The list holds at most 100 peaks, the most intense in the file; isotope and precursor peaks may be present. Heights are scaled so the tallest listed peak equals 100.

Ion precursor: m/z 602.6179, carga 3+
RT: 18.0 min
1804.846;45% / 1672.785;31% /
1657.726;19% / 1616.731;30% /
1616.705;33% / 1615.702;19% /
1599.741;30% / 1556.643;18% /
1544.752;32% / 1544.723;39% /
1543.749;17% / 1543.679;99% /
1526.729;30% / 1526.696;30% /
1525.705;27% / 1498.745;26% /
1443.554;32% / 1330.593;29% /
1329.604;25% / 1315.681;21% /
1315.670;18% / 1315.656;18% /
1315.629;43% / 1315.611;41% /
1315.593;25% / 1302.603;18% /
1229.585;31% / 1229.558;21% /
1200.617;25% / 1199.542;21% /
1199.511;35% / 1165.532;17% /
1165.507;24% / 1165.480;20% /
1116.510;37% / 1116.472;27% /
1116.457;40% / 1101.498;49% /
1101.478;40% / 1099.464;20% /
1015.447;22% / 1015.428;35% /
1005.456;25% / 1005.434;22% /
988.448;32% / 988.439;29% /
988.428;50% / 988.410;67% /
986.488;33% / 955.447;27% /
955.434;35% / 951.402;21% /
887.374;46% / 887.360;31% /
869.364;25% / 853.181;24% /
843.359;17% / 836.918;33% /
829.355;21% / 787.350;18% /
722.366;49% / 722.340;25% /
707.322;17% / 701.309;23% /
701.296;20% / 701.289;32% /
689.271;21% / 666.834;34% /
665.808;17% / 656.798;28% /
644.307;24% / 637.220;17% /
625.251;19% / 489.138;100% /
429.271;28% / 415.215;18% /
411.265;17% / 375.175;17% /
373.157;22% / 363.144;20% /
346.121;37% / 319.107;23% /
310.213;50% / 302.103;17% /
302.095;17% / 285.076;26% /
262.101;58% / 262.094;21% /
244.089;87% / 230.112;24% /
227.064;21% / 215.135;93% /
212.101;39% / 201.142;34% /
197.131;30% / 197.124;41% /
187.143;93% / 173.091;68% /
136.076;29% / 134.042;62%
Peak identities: 134.04 y1 +D, 262.10 y2 +Q, 363.14 y3 +T, 689.27 y11++, 215.14 b2 +IT, 429.27 b4 +LT, 1200.62 b10, 1315.63 b11 +D, 722.34 b12++ +Q, 1544.72 b13 +T, 1672.79 b14 +Q, 244.09 y2-H2O, 346.12 y3-NH3, 787.35 y13-H2O++, 197.13 b2-H2O, 310.21 b3-H2O, 411.27 b4-H2O, 1526.73 b13-H2O, 187.14 a2, 302.10 int DGE
Best match: ITLTWQRDGEDQTQD - 0.99
Modified residues: none
Chemical formula: C75H116N22O30
Precursor mass error: +5.0 ppm
Bonds covered: 7 of 14
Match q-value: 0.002
Precursor neutral mass: 1804.832 Da

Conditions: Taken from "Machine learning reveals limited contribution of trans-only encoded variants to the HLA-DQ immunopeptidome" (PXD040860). The sample originates from Homo sapiens. Sample details: run type: fraction series; strain: IHW09023; material: HLA-homozygous B lymphoblastoid cells; medium: RPMI with 15% fetal bovine serum and sodium pyruvate; extract: HLA-DQ-bound peptides (SPVL3 antibody affinity eluate); fraction: RP-HPLC fraction 20. Which protease was used? None; the peptides were measured undigested. Spectra were acquired on TripleTOF 5600.